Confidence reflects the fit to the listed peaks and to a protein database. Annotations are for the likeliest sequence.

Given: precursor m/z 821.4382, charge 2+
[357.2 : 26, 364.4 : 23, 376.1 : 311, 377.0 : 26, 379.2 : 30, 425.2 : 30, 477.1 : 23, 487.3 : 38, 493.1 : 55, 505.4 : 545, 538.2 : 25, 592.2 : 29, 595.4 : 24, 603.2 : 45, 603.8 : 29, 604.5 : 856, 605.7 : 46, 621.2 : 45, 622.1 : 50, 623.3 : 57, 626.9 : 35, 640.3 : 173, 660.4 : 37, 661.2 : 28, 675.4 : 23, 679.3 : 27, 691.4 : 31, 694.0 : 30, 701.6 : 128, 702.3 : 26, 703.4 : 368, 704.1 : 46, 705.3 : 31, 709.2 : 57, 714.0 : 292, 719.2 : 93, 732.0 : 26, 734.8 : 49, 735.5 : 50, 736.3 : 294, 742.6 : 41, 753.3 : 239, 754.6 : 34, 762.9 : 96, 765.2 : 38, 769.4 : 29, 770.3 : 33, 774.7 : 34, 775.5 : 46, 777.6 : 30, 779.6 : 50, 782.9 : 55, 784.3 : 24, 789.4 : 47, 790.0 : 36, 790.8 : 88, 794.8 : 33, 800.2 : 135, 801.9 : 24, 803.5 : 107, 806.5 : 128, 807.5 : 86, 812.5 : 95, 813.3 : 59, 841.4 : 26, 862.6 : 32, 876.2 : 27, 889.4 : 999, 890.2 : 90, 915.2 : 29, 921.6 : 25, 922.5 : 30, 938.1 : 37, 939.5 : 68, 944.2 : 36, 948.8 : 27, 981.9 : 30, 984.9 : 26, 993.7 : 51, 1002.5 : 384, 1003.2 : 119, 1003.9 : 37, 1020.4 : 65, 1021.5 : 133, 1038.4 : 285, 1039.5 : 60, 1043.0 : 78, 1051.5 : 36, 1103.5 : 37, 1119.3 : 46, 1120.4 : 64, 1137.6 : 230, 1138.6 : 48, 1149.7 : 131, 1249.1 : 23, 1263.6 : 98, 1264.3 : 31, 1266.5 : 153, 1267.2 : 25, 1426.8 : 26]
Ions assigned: y1 (376.1), y2 (505.4), y3 (604.5), y4 (703.4), y6 (889.4), y7 (1002.5), y8 (1149.7), y9 (1263.6), y10++ (714.0), b3 (379.2), b4 (493.1), b5 (640.3), b6 (753.3), b9 (1038.4), b10 (1137.6), b11 (1266.5), y2-H2O (487.3), b6-NH3 (736.3), b9-H2O (1020.4), b9-NH3 (1021.5), b10-NH3 (1120.4), precursor-H2O++ (812.5), y1 13C (377.0), b9 13C (1039.5), b10 13C (1138.6)
Best hit: SQYNFIADVVEK[+229.1629]
Certainty: 0.99
Modified residues: a TMT 6/10/11-plex tag on K12 | Chemical formula: C72[13C]4H117N16[15N]O23 | Calculated mass: 1640.8613 Da | Error: +0.3 ppm | Matched intensity: 64% | Residues the ladder does not order: S1-Q2, A7-D8

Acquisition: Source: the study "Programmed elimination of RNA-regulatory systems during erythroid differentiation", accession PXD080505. The study's record names Homo sapiens and Mus musculus. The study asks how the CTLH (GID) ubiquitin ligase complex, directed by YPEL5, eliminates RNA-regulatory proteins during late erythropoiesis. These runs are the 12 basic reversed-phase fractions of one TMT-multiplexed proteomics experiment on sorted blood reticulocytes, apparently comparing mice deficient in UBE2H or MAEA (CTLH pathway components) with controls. The sample: material: sorted blood reticulocytes; method: TMT multiplexed, SPS-MS3 with FAIMS; fraction: BPRP fraction 12. Proteolysis: trypsin. Tandem mass spectra were obtained by CID. Expect fragment mass errors of up to 0.5 m/z.